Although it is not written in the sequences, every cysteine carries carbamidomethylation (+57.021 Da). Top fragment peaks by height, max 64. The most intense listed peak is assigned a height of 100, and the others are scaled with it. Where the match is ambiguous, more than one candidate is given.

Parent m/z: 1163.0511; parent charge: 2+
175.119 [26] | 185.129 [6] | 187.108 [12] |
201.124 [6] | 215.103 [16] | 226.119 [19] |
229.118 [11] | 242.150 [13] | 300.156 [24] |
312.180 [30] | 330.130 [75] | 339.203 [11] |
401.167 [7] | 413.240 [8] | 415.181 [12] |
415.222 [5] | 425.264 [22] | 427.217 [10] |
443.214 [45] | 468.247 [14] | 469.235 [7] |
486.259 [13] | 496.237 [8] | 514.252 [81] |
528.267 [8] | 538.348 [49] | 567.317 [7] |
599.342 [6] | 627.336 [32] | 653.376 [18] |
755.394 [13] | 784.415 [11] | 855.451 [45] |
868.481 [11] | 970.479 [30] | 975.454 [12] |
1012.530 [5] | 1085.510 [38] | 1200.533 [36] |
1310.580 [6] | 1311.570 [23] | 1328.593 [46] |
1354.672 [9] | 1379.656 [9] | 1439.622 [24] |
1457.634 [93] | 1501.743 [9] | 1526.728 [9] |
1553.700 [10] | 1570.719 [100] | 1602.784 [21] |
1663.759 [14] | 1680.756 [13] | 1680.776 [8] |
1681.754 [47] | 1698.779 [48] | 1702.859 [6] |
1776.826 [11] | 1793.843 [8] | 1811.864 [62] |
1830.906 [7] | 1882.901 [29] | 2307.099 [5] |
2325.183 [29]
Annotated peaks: 175.119 -> y1+ +R, 312.180 -> y2+ +H, 425.264 -> y3+ +L, 538.348 -> y4+ +L, 653.376 -> y5+ +D, 784.415 -> y6+ +M, 855.451 -> y7+ +A, 970.479 -> y8+ +D, 1085.510 -> y9+ +D, 1200.533 -> y10+ +D, 1328.593 -> y11+ +Q, 1457.634 -> y12+ +E, 1570.719 -> y13+ +L, 1698.779 -> y14+ +Q, 1811.864 -> y15+ +L, 1882.901 -> y16+ +A, 215.103 -> b2+ +DV, 330.130 -> b3+ +D, 443.214 -> b4+ +L, 514.252 -> b5+ +A, 627.336 -> b6+ +L, 755.394 -> b7+ +Q, 868.481 -> b8+ +L, 1310.580 -> y11-H2O+, 1311.570 -> y11-NH3+, 1439.622 -> y12-H2O+, 1553.700 -> y13-NH3+, 1680.756 -> y14-H2O+, 1681.754 -> y14-NH3+, 1793.843 -> y15-H2O+, 496.237 -> b5-H2O+, 187.108 -> a2+, 415.222 -> a4+, 486.259 -> a5+, 599.342 -> a6+, 185.129 -> int. LA, 201.124 -> int. DL-CO, 229.118 -> int. DL, 242.150 -> int. LQ, 300.156 -> int. DLA, 413.240 -> int. DLAL
Best hit: DVDLALQLEQDDDAMDLLHR
Confidence in the match: near certain, 99%
PTMs: none; Formula: C97H157N27O37S; Error: -3.4 ppm; Explained intensity: 83%; Backbone bonds with an ion: 18 of 19; Protein match: Phosphate-specific transport system accessory protein PhoU (SRIMR7_16395, A0ABY3Z0C0); Location: 143-162

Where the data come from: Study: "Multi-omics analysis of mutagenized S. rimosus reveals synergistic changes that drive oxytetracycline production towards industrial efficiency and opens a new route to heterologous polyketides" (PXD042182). The sample was taken from Streptomyces rimosus subsp. rimosus. Sample conditions: material: cells. Proteolysis was carried out with trypsin. Spectrometer: Q Exactive HF. Multiply charged fragments may be listed at their singly charged m/z, since the data were charge-deconvoluted.